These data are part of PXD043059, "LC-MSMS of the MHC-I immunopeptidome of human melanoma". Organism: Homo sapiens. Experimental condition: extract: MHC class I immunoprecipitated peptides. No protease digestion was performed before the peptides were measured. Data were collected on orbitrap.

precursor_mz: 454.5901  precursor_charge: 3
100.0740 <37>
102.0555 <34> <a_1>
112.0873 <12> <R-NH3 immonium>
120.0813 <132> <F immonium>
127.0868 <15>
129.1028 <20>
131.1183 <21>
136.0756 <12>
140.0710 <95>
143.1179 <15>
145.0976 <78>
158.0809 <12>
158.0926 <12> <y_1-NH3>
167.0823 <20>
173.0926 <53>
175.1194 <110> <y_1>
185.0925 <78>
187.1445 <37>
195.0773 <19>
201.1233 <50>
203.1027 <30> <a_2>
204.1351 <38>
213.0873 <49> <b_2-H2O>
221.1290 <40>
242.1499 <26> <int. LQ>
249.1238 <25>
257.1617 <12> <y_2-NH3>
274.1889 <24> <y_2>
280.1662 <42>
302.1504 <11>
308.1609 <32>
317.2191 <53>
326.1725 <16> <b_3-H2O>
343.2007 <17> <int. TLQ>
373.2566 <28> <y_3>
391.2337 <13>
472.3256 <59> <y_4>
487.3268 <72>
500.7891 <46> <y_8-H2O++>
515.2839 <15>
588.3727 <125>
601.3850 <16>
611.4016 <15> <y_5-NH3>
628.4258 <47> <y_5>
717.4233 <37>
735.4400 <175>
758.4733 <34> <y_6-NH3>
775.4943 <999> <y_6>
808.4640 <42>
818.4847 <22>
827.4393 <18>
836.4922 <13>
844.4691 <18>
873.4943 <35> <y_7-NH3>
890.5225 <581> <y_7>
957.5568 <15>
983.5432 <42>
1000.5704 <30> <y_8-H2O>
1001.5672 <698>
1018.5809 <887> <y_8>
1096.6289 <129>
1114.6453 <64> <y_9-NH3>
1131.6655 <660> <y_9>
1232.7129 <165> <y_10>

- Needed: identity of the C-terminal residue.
  Arginine (R).

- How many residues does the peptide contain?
  Residues: 11.

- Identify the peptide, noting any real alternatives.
  #1 ETLQDFRVVVR, probability 0.99

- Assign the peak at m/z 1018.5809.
  That peak, m/z 1018.5809, is y_8: the last 8 residues (QDFRVVVR), charge 1+.